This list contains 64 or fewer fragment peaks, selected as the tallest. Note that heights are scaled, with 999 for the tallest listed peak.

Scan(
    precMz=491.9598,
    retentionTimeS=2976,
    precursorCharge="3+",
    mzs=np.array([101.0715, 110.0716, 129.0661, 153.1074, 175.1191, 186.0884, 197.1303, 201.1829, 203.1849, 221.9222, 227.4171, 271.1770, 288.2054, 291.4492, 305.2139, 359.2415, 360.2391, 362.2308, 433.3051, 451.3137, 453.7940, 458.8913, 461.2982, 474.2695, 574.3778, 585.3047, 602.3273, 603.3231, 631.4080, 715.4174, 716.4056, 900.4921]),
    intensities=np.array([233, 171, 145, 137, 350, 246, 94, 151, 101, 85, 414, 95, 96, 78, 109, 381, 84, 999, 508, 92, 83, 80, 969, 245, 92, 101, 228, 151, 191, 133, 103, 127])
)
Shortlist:
* [iTRAQ8plex]-GVIGQIQDALR	firm, 99%
Mods: an iTRAQ 8-plex tag on the N-terminus | Calculated monoisotopic mass: 1472.8618 Da | Share of listed intensity explained: 72% | Bonds covered: 10 of 10 | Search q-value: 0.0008 | Observed mass: 1472.858 Da | Stretches of unproven order: none
Explained peaks: 101.07: immonium Q, 175.12: y1, 186.09: int GQ, 271.18: y2-NH3, 288.21: y2, 305.21: whole tag, 359.24: y3, 362.23: b1, 433.31: a2, 461.30: b2, 474.27: y4, 574.38: b3, 585.30: y5-NH3, 602.33: y5, 631.41: b4, 715.42: y6, 900.49: y8

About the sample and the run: Taxon: Capra hircus. Experimental condition: strain: Anhui white goat; material: ovary; itraq mix: prepubertal and pubertal ovaries. The peptides come from proteins digested with trypsin. Data were collected on Q Exactive HF.